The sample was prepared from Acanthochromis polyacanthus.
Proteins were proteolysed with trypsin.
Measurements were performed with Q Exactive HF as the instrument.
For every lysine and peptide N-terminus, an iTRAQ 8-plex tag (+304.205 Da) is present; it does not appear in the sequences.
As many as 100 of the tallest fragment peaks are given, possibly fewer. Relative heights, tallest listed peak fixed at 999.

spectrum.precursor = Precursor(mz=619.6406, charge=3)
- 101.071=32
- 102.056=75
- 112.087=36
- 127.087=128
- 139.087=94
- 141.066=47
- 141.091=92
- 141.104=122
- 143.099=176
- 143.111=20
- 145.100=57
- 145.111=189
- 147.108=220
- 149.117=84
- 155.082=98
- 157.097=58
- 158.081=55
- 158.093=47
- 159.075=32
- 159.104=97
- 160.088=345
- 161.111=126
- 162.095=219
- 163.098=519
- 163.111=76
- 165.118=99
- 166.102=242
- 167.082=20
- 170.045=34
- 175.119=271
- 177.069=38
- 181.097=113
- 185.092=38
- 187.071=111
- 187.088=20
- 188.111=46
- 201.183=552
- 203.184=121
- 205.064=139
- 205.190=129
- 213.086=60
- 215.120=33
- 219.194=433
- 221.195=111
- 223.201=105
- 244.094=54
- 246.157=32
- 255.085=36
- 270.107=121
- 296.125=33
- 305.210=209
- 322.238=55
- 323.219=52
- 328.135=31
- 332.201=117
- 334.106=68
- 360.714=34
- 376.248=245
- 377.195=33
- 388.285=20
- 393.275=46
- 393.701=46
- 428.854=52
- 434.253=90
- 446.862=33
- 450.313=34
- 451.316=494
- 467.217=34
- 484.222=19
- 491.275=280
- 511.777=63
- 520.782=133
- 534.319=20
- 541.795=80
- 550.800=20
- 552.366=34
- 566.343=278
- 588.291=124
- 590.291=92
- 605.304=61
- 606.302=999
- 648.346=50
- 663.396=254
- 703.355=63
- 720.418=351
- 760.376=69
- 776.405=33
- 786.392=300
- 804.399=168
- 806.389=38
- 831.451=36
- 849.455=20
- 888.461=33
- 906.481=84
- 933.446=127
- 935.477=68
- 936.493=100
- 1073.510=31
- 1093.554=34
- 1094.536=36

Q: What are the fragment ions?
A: y1+ +K (451.32), y2+ +D (566.34), y3+ +P (663.40), y3++ (332.20), y4+ +G (720.42), y4++ (360.71), y5+ +E (849.46), y6+ +G (906.48), b1+ +A (376.25), b2+ +D (491.28), b3+ +D (606.30), b4+ +P (703.36), b5+ +T (804.40), y5-H2O+ (831.45), b3-H2O+ (588.29), b5-H2O+ (786.39), a5+ (776.41), internal GEG (244.09), internal GPD (270.11), internal M[+15.9949]GE (334.11), immonium E (102.06), cleaved tag (305.21)

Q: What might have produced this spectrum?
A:
1. ADDPTM[+15.9949]GEGPDK [confident]

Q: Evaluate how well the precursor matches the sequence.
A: Calculation gives m/z 619.6434, hence an error of -4.5 ppm.

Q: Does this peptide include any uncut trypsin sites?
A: Zero missed sites.

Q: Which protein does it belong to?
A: Syntaxin-binding protein 1 (A0A3Q1FCV4), residues 214 to 225 (other genes whose proteins hold it: 4).